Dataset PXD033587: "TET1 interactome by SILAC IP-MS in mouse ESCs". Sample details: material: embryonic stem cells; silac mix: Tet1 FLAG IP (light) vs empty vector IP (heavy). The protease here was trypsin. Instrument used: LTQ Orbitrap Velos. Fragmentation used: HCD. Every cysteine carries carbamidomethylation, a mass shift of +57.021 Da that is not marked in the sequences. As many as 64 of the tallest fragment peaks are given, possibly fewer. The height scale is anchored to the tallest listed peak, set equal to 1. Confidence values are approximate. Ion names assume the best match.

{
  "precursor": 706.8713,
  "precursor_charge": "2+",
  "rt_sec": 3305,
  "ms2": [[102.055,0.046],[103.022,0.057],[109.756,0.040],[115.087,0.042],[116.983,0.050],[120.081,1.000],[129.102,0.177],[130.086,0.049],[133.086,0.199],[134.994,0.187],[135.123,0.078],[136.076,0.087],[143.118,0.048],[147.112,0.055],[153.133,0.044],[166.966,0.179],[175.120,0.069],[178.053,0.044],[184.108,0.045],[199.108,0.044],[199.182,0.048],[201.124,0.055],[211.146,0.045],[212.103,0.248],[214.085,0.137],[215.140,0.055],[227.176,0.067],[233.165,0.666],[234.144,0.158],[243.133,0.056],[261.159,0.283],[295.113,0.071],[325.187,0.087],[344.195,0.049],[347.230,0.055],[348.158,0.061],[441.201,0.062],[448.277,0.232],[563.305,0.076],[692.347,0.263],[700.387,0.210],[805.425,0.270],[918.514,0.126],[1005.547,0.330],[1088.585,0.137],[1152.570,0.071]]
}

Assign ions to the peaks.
{"immonium F": 120.08, "a2": 233.17, "y9": 1005.55, "b2": 261.16, "y7": 805.43, "y6": 692.35, "y4": 448.28, "y1-H2O": 129.10, "y2": 234.14, "y10-CH4SO": 1088.59, "y8": 918.51, "y5": 563.31, "int. FM[+15.9949]": 295.11, "y10": 1152.57, "int. LL": 227.18, "int. M[+15.9949]SL": 348.16, "int. LE": 243.13, "y1": 147.11, "int. SL": 201.12, "y3": 347.23, "int. TL": 215.14, "y1-NH3": 130.09, "b3-CH4SO": 344.20, "int. LL-CO": 199.18, "immonium E": 102.06}

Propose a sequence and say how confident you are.
LFM[+15.9949]SLLEDTLSK
Reliability: 0.99

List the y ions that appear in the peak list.
y1, y2, y3, y4, y5, y6, y7, y8, y9 and y10.

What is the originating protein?
Ubiquitin carboxyl-terminal hydrolase 48 (Usp48, Q3V0C5), residues 188 to 199.